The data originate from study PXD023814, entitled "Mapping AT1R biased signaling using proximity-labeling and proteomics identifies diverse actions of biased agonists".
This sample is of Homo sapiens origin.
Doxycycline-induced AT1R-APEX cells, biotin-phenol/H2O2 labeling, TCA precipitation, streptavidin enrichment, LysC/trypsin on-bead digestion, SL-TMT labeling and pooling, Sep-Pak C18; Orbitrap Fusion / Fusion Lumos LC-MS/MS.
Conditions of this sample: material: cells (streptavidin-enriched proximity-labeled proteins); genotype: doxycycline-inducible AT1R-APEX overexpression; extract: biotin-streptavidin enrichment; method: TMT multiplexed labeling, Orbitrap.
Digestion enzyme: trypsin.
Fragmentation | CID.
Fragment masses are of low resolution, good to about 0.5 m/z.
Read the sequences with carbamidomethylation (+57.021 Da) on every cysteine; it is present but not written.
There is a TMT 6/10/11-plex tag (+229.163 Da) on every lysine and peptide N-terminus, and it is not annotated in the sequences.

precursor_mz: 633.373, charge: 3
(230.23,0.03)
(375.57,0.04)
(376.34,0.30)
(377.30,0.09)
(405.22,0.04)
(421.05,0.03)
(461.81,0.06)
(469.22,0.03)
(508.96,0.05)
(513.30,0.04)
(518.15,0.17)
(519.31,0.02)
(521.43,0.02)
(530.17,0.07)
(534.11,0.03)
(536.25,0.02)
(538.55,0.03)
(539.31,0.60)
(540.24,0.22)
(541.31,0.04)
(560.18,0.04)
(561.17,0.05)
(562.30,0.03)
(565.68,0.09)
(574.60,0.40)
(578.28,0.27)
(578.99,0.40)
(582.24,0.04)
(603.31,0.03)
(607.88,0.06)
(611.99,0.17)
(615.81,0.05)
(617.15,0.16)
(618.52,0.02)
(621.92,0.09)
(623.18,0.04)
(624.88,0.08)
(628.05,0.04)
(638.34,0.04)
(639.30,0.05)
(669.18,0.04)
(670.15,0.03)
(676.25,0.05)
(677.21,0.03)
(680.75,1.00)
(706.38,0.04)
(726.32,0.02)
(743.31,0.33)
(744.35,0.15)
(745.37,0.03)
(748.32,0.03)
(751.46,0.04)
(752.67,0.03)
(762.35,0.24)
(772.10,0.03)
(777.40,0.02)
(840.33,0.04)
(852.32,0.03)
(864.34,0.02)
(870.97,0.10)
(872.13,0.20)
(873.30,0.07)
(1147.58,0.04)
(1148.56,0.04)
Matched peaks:
mz,ion
376.34,y1
539.31,y2
638.34,y3
751.46,y4
578.28,y8^2
513.30,b3
743.31,b5
840.33,b6
469.22,b7^2
518.15,b8^2
1147.58,b9
574.60,b9^2
680.75,b11^2
762.35,b12^2
621.92,b10-H2O^2
565.68,b9-H2O^2 or b9-NH3^2
377.30,y1 isotope
540.24,y2 isotope
744.35,b5 isotope
Interpretation: PADTEPPPLLVYK, 99%
Modifications: only the fixed ones
Formula: C84[13C]8H146N16[15N]2O24
Calculated mass: 1897.0966 Da
Matched intensity: 62%
Bond coverage: 9 of 12
From protein: Pre-mRNA-processing-splicing factor 8 (PRPF8, Q6P2Q9)
Residues: 942-954
Protein's organism: Homo sapiens
Residues the ladder does not order: P1-D3, T4-E5